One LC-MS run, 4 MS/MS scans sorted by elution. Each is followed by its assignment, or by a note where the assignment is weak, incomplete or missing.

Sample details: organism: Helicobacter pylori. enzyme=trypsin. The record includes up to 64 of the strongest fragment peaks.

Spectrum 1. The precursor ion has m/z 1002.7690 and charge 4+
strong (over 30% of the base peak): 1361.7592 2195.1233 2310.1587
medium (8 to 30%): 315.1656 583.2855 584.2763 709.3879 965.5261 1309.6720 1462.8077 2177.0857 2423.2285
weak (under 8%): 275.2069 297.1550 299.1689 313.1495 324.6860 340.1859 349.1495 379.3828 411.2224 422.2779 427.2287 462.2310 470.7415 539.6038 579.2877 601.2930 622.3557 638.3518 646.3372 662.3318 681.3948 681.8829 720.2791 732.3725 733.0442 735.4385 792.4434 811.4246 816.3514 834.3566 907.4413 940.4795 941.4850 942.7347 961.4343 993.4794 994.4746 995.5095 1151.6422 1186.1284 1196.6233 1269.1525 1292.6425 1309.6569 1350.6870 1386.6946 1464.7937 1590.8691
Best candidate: unidentified

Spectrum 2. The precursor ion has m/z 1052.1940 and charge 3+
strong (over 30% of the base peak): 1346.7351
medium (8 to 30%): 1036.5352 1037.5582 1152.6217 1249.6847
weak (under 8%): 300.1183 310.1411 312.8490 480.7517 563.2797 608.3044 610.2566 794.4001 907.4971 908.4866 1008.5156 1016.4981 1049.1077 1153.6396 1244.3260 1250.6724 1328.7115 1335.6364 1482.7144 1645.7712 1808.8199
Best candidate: IEEVHSVLEPSDFYYPPN(deam)GLFFEIALK
Confidence in the match: 75%
Interpreted peaks:
300.1183 → int. PSD
310.1411 → int. PPN(deam)
608.3044 → b5+
794.4001 → b7+
907.4971 → b8+
1036.5352 → b9+
1152.6217 → y10+
1249.6847 → y11+
1328.7115 → y12-H2O+
1335.6364 → b12+
1346.7351 → y12+
1482.7144 → b13+
1645.7712 → b14+
1808.8199 → b15+

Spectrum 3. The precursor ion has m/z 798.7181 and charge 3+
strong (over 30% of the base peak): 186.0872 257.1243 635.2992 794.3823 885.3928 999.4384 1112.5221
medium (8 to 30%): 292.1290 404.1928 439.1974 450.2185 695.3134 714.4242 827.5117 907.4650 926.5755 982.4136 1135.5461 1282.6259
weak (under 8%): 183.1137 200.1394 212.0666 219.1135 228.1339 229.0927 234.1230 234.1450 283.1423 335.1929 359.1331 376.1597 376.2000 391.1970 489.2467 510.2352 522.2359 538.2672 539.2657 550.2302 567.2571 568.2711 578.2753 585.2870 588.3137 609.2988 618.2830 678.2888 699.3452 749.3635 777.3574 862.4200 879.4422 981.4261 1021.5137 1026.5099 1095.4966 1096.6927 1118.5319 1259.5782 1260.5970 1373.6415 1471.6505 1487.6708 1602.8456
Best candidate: (cam)-GAAFYQVINNFINSYGQDTSK
Confidence in the match: 55%
Interpreted peaks:
186.0872 → b2+
200.1394 → int. QV-CO
219.1135 → int. AF
228.1339 → int. QV
229.0927 → int. NN
234.1450 → y2+
257.1243 → b3+
292.1290 → int. YQ
335.1929 → y3+
376.1597 → int. NNF
376.2000 → a4+
391.1970 → int. YQV
404.1928 → b4+
439.1974 → int. FYQ
450.2185 → y4+
489.2467 → int. INNF
510.2352 → int. AFYQ
538.2672 → int. FYQV
567.2571 → b5+
578.2753 → y5+
635.2992 → y6+
678.2888 → b6-NH3+
695.3134 → b6+
777.3574 → b7-NH3+
794.3823 → b7+
885.3928 → y8+
907.4650 → b8+
981.4261 → y9-H2O+
982.4136 → y9-NH3+
999.4384 → y9+
1021.5137 → b9+
1095.4966 → y10-NH3+
1112.5221 → y10+
1118.5319 → b10-NH3+
1135.5461 → b10+
1259.5782 → y11+
1282.6259 → b11+
1373.6415 → y12+
1487.6708 → y13+

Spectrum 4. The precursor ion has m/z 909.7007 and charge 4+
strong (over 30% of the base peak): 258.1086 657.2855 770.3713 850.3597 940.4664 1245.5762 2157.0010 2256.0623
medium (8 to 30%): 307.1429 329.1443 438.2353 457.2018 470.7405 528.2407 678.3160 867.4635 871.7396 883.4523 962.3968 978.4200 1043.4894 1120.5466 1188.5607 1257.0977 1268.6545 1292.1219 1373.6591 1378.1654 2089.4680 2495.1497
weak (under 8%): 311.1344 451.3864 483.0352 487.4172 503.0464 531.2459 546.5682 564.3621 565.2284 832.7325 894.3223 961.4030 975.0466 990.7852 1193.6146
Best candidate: (cam)-AEAQAEILGLAQQVANNFHSIQGPIQGDLEEC(cam)K
Confidence in the match: 70%
Interpreted peaks:
258.1086 → b2+
307.1429 → y2+
311.1344 → b3-H2O+
329.1443 → b3+
457.2018 → b4+
528.2407 → b5+
565.2284 → y4+
657.2855 → b6+
678.3160 → y5+
770.3713 → b7+
850.3597 → y7+
883.4523 → b8+
940.4664 → b9+
961.4030 → y8-NH3+
978.4200 → y8+
1043.4894 → y18++
1188.5607 → y10+
1245.5762 → y11+
1292.1219 → y23++
1373.6591 → y12+
2157.0010 → y19+
2256.0623 → y20+
2495.1497 → y22-NH3+